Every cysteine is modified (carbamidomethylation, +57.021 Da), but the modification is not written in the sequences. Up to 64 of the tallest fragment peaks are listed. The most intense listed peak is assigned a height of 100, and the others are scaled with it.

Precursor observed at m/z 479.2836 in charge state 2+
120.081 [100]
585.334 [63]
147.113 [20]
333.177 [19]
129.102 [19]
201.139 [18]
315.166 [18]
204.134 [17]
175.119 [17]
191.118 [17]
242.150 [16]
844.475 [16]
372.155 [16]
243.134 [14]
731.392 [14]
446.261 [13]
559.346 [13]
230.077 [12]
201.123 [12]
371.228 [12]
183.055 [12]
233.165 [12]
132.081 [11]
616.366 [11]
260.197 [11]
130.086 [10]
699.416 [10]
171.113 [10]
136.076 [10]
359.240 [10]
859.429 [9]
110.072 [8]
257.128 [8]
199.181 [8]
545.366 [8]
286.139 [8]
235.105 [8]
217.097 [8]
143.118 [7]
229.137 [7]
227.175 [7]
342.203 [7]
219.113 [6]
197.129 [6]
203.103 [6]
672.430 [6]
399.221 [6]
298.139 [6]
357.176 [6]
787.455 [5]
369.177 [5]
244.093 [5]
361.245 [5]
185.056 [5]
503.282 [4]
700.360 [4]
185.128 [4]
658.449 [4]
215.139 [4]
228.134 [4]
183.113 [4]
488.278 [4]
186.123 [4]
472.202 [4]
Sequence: LGN[Deamidated]LLIEGK
Estimated confidence: high
Theoretical neutral mass: 956.5542 Da
Error: -1.7 ppm
Bonds covered: 8 of 8
Precursor neutral mass: 956.553 Da
Order not fixed by the main ion series: none
Assignments: 147.113 -> y1+ | 204.134 -> y2+ | 333.177 -> y3+ | 446.261 -> y4+ | 559.346 -> y5+ | 672.430 -> y6+ | 787.455 -> y7+ | 844.475 -> y8+ | 171.113 -> b2+ | 286.139 -> b3+ | 399.221 -> b4+ | 129.102 -> y1-H2O+ | 130.086 -> y1-NH3+ | 186.123 -> y2-H2O+ | 315.166 -> y3-H2O+ | 143.118 -> a2+ | 371.228 -> a4+ | 342.203 -> int N[Deamidated]LL

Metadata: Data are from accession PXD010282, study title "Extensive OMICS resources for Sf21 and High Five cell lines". Organisms in this study: Spodoptera frugiperda and Trichoplusia ni. Protein digestion was performed with trypsin. Where isotope peaks gave a fragment's charge, it was converted to its singly charged m/z.